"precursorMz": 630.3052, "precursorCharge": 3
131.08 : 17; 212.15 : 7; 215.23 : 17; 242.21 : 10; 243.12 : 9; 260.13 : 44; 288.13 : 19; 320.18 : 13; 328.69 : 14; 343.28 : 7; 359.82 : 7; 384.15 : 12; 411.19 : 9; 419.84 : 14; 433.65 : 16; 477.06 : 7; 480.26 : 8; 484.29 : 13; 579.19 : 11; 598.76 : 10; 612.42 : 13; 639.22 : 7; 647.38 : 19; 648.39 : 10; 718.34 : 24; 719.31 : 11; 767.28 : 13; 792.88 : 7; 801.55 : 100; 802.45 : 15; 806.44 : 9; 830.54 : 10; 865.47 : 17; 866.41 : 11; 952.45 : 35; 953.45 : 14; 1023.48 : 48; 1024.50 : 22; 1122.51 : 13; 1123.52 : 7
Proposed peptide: [Carbamidomethyl]-TEPNMHVASFAYSHIK
Reliability: tentative
Competing matches: TE[Carbamidomethyl]PNMHVASFAYSHIK (doubtful)
The site of the modification is ambiguous.
Peaks accounted for, assuming the first:
131.08 : 17 a1; 212.15 : 7 ?; 215.23 : 17 ?; 242.21 : 10 y2-H2O; 243.12 : 9 ?; 260.13 : 44 y2 or a2; 288.13 : 19 b2; 320.18 : 13 ?; 328.69 : 14 ?; 343.28 : 7 ?; 359.82 : 7 y6^2; 384.15 : 12 b6^2; 411.19 : 9 ?; 419.84 : 14 ?; 433.65 : 16 b7^2; 477.06 : 7 y8^2; 480.26 : 8 ?; 484.29 : 13 y4; 579.19 : 11 ?; 598.76 : 10 ?; 612.42 : 13 ?; 639.22 : 7 ?; 647.38 : 19 y5; 648.39 : 10 y5 iso1; 718.34 : 24 y6; 719.31 : 11 y6 iso1; 767.28 : 13 b6; 792.88 : 7 ?; 801.55 : 100 y14^2; 802.45 : 15 ?; 806.44 : 9 b14-H2O^2; 830.54 : 10 ?; 865.47 : 17 y7; 866.41 : 11 ?; 952.45 : 35 y8; 953.45 : 14 y8 iso1; 1023.48 : 48 y9; 1024.50 : 22 ?; 1122.51 : 13 y10; 1123.52 : 7 y10 iso1

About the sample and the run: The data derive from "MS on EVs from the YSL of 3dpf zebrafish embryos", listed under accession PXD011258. This one is from Danio rerio. The sample: material: extracellular vesicles. Digestion enzyme: trypsin. Measured on LTQ Orbitrap (HCD). MS2 resolution: low (0.5 m/z tolerance).